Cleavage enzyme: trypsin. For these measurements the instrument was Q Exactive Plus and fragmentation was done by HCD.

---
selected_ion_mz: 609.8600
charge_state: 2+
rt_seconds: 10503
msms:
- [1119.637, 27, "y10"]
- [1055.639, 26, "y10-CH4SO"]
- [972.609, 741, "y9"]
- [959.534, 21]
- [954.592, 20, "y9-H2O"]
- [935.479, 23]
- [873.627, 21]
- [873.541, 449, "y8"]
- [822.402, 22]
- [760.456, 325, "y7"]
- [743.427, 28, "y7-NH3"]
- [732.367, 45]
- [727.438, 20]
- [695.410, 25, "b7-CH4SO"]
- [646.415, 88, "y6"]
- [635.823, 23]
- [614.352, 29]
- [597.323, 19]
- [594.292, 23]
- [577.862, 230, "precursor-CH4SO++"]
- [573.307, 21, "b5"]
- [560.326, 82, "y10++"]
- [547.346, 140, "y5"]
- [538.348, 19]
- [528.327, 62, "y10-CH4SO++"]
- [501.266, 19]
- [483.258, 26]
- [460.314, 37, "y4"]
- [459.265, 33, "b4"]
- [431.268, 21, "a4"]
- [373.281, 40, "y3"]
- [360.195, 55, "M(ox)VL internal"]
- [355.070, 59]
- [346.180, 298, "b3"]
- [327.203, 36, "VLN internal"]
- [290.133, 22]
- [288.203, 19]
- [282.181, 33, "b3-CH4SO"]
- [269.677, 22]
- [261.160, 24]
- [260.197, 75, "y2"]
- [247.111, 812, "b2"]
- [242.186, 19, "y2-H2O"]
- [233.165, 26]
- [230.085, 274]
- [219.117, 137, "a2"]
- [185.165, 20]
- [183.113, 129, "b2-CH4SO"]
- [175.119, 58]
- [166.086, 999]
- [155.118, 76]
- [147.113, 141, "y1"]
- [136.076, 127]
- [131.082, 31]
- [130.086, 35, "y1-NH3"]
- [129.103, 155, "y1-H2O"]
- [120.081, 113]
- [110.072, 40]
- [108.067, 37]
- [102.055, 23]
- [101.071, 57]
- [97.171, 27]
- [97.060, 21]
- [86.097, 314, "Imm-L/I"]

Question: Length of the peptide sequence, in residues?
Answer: Number of residues: 11.

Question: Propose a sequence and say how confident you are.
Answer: VM(ox)VLNVSSLLK [0.99]

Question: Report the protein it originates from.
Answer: Rhea, isoform B (rhea, Q9VSL8), residues 2129 to 2139.

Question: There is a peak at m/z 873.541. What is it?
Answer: The annotation at m/z 873.541 is y8, which stands for the last 8 residues (LNVSSLLK), charge 1+.